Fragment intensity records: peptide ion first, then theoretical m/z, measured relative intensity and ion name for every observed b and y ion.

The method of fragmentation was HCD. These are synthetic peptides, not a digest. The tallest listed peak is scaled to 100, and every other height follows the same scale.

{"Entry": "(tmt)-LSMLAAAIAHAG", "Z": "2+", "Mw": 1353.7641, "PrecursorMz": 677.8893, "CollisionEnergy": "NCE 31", "peak_list": [[284.135,74,"y3"],[343.254,34,"b1"],[355.172,26,"y4"],[604.855,88,"b10++"],[640.373,72,"b11++"],[674.411,17,"b4"],[745.448,13,"b5"],[816.485,29,"b6"],[887.522,92,"b7"],[1000.606,52,"b8"],[1071.643,100,"b9"]]}

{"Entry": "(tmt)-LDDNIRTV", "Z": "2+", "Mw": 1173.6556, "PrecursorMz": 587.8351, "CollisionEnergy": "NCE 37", "peak_list": [[118.086,5,"y1"],[219.134,27,"y2"],[343.254,20,"b1"],[375.235,10,"y3"],[458.281,54,"b2"],[478.772,69,"b6++"],[529.296,15,"b7++"],[573.308,100,"b3"],[602.362,85,"y5"],[687.351,84,"b4"],[717.389,43,"y6"],[800.435,27,"b5"],[832.416,21,"y7"]]}

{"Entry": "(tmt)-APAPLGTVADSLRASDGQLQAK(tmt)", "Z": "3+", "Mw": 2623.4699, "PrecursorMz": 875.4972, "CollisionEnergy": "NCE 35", "peak_list": [[301.207,100,"b1"],[376.276,44,"y1"],[398.260,9,"b2"],[447.313,28,"y2"],[469.297,35,"b3"],[575.371,17,"y3"],[651.870,2,"y10++"],[679.434,9,"b5"],[688.456,12,"y4"],[708.412,3,"y11++"],[736.456,6,"b6"],[739.930,6,"b13++"],[751.928,63,"y12++"],[775.449,2,"b14++"],[809.442,3,"y13++"],[837.503,8,"b7"],[844.960,8,"y14++"],[873.536,61,"y6"],[876.478,42,"b16++"],[894.494,5,"y15++"],[936.572,7,"b8"],[945.018,6,"y16++"],[969.018,2,"b18++"],[973.529,18,"y17++"],[988.562,4,"y7"],[1007.609,3,"b9"],[1025.560,3,"b19++"],[1030.071,6,"y18++"],[1075.594,12,"y8"],[1078.597,43,"y19++"],[1089.589,6,"b20++"],[1114.116,6,"y20++"],[1122.636,22,"b10"],[1125.108,4,"b21++"],[1146.632,13,"y9"],[1162.642,75,"y21++"],[1502.849,6,"y12"]]}

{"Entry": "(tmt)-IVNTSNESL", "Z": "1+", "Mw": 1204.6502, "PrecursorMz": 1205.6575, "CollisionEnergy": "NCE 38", "peak_list": [[343.254,100,"b1"],[442.323,49,"b2"],[556.366,41,"b3"],[657.413,16,"b4"],[744.445,10,"b5"],[858.488,9,"b6"],[987.531,6,"b7"],[1074.563,2,"b8"]]}

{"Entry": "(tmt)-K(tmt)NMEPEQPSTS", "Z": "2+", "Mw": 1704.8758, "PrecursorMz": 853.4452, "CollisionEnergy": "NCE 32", "peak_list": [[207.098,8,"y2"],[294.130,4,"y3"],[391.182,38,"y4"],[519.241,3,"y5"],[529.807,7,"b5++"],[587.428,5,"b1"],[594.328,34,"b6++"],[658.358,100,"b7++"],[701.471,3,"b2"],[706.884,6,"b8++"],[745.336,6,"y7"],[750.400,15,"b9++"],[800.924,6,"b10++"],[832.512,5,"b3"],[961.554,29,"b4"],[1187.649,13,"b6"],[1315.708,23,"b7"]]}

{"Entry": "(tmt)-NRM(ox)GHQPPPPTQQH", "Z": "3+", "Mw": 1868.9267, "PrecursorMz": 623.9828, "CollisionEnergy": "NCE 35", "peak_list": [[156.077,100,"y1"],[284.135,7,"y2"],[354.177,5,"y6++"],[402.704,5,"y7++"],[412.194,3,"y3"],[421.219,11,"b5++"],[451.230,10,"y8++"],[485.248,34,"b6++"],[513.242,3,"y4"],[533.774,15,"b7++"],[582.301,13,"b8++"],[610.294,7,"y5"],[630.827,7,"b9++"],[707.347,21,"y6"],[729.877,9,"b11++"],[793.907,17,"b12++"],[804.400,11,"y7"],[841.430,5,"b5"],[857.936,10,"b13++"],[901.453,21,"y8"],[969.489,17,"b6"],[1066.541,4,"b7"]]}

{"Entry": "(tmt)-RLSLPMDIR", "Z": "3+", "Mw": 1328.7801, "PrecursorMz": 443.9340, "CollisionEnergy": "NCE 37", "peak_list": [[175.119,26,"y1"],[193.639,6,"b1++"],[250.181,2,"b2++"],[288.203,100,"y2"],[293.697,10,"b3++"],[316.165,6,"y5++"],[350.239,8,"b4++"],[386.271,2,"b1"],[398.766,18,"b5++"],[403.230,3,"y3"],[464.286,7,"b6++"],[521.799,54,"b7++"],[534.270,6,"y4"],[586.387,3,"b3"],[631.323,16,"y5"],[699.471,6,"b4"],[744.407,1,"y6"],[831.439,1,"y7"],[927.565,1,"b6"],[1042.592,2,"b7"]]}